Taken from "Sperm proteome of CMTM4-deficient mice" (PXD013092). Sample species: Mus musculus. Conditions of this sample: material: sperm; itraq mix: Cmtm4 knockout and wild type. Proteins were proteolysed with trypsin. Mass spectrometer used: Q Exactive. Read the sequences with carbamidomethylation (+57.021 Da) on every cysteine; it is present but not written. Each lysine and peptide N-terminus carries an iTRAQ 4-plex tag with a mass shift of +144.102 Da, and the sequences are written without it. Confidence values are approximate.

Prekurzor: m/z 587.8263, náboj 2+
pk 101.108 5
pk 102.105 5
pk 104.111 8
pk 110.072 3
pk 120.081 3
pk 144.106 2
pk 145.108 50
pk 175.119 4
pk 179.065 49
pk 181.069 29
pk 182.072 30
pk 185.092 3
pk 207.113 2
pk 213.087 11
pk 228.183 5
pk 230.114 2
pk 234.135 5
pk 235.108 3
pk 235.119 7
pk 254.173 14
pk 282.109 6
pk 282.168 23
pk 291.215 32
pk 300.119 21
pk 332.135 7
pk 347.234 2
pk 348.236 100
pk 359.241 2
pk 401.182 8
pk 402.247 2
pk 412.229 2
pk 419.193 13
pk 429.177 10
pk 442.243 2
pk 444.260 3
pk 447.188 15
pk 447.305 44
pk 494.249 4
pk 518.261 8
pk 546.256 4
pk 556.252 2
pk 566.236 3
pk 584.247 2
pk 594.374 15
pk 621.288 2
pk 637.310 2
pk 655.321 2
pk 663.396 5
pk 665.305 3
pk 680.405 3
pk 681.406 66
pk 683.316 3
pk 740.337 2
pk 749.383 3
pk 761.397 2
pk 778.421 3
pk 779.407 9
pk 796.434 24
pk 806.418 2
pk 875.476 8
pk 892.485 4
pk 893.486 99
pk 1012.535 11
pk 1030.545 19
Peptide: HPDSFVGK - 0.99
Modifications: only the fixed ones
Calculated mass: 1173.6386 Da
Precursor mass error: -0.5 ppm
Intensity explained: 67%
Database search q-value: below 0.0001
Species: Mus musculus
Precursor neutral mass: 1173.638 Da
Order not shown by the fragments: none
Marked peaks: 110.072 = imm. H | 120.081 = imm. F | 145.108 = tag ion | 185.092 = int. PD-CO | 207.113 = int. SF-CO | 213.087 = int. PD | 235.108 = int. SF | 254.173 = a1+ | 282.109 = int. PDS-H2O | 282.168 = b1+ | 291.215 = y1+ | 300.119 = int. PDS | 348.236 = y2+ | 447.188 = int. PDSF | 447.305 = y3+ | 494.249 = b3+ | 546.256 = int. PDSFV | 594.374 = y4+ | 663.396 = y5-H2O+ | 681.406 = y5+ | 778.421 = y6-H2O+ | 779.407 = y6-NH3+ | 796.434 = y6+ | 875.476 = y7-H2O+ | 893.486 = y7+